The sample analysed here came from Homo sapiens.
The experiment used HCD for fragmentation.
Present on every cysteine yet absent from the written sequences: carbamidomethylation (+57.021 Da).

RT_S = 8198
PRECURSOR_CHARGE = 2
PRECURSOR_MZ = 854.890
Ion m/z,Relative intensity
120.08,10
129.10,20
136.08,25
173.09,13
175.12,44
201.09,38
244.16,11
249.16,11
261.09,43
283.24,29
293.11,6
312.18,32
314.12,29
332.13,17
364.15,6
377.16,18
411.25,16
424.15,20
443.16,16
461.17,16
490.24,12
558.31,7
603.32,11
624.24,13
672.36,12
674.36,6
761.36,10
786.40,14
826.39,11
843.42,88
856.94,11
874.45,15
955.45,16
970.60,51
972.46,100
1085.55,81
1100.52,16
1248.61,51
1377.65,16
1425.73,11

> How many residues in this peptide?
14 residues long.

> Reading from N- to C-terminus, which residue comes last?
R = arginine.

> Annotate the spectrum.
120.08 F immonium | 136.08 Y immonium | 173.09 a(2) | 175.12 y(1) | 201.09 b(2) | 261.09 internal-ME | 293.11 internal-EY | 312.18 y(2) | 314.12 b(3)-18 | 332.13 b(3) | 411.25 y(3) | 424.15 internal-MEY | 443.16 b(4)-18 | 461.17 b(4) | 558.31 y(4) | 624.24 b(5) | 672.36 y(5) | 786.40 y(6) | 826.39 y(7)-17 | 843.42 y(7) | 955.45 y(8)-17 | 972.46 y(8) | 1085.55 y(9) | 1248.61 y(10) | 1377.65 y(11)

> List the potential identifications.
EAMEYLEGNNFVHR
ID confidence: confident
Also possible: nothing close

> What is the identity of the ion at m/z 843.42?
The peak at m/z 843.42 comes from y(7), that is, the last 7 residues (GNNFVHR), charge 1+.

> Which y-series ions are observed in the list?
y1, y2, y3, y4, y5, y6, y7, y8, y9, y10 and y11.